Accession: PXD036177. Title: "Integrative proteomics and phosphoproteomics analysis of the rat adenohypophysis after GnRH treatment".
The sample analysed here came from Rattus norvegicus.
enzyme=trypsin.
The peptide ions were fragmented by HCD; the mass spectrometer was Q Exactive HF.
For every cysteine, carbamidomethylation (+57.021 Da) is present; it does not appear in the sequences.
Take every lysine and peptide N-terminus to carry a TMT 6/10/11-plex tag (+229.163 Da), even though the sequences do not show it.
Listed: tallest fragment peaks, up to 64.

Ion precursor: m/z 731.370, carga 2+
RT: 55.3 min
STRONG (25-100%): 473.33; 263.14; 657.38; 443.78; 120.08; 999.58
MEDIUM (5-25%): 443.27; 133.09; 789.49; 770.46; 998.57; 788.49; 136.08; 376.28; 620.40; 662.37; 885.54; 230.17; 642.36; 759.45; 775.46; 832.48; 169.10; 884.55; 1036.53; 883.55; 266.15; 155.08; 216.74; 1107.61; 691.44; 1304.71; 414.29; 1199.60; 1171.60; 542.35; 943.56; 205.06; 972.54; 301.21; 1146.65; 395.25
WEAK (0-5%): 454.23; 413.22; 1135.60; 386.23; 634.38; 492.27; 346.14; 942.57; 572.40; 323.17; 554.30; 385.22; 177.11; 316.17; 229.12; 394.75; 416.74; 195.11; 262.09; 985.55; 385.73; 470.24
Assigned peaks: 263.14 -> y2, 120.08 -> immonium F, 136.08 -> immonium Y, 662.37 -> b4, 230.17 -> tag ion, 775.46 -> b5, 832.48 -> b6, 1036.53 -> b8, 1199.60 -> b9, 1171.60 -> a9, 972.54 -> b8-CH4SO, 1135.60 -> b9-CH4SO, 634.38 -> a4, 492.27 -> b2, 262.09 -> int GM(+15.99)G
Ranking: {"FDGILGM(+15.99)GYPF": "very high, 99%"}
Modified residues: oxidation on M7; Chemical formula: C67[13C]4H101N12[15N]O18S; Calculated monoisotopic mass: 1460.7213 Da; Bond coverage: 6 of 10; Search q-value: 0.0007; Organism: Rattus norvegicus; Measured neutral mass: 1460.725 Da; Residues whose order the peaks leave open: F1-D2, G3-I4, M7-G8, P10-F11